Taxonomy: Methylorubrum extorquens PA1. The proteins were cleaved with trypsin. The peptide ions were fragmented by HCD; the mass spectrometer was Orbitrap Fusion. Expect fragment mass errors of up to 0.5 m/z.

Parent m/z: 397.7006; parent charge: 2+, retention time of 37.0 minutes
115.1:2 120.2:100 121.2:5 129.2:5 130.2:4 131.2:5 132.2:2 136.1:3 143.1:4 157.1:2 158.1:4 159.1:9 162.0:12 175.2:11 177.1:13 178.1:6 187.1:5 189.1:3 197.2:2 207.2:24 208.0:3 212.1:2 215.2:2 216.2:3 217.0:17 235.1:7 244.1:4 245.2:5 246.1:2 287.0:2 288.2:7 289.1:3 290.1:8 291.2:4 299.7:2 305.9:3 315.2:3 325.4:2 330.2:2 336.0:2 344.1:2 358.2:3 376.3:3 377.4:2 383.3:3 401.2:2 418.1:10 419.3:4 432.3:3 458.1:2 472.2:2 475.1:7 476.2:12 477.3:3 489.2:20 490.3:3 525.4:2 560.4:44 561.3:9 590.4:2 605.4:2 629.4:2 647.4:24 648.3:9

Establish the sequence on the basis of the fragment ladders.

The precursor ion (m/z 397.7006, charge 2+) has a neutral mass of 793.387 Da.

y series, C-terminal end first, starting from the mass of water plus a proton (19.018):
y1 175.2: +156.2 = R
y3 418.1: +242.9 = a gap consistent with D + K/Q, or E + N, or G + W, or R + S
y4 489.2: +71.1 = A
y5 560.4: +71.2 = A
y6 647.4: +87.0 = S
Last y ion to MH+: 147.0 = F

The steps fix FSAA<gap 242.9>R, where a mass stands for residues that they leave open.

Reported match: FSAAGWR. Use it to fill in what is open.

242.9 Da is GW, whose residues add up to 243.101.
Calculated mass 793.387 Da; observed 793.387 Da.

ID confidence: 99%
Peak labels: y1 +R = 175.2 | y3 +GW = 418.1 | y4 +A = 489.2 | y5 +A = 560.4 | y6 +S = 647.4 | b2 +FS = 235.1 | y1-NH3 = 158.1 | y4-NH3 = 472.2 | y6-H2O = 629.4 | b2-H2O = 217.0 | b3-H2O = 288.2 | a2 = 207.2 | immonium W = 159.1 | y4 13C = 490.3 | y5 13C = 561.3 | y6 13C = 648.3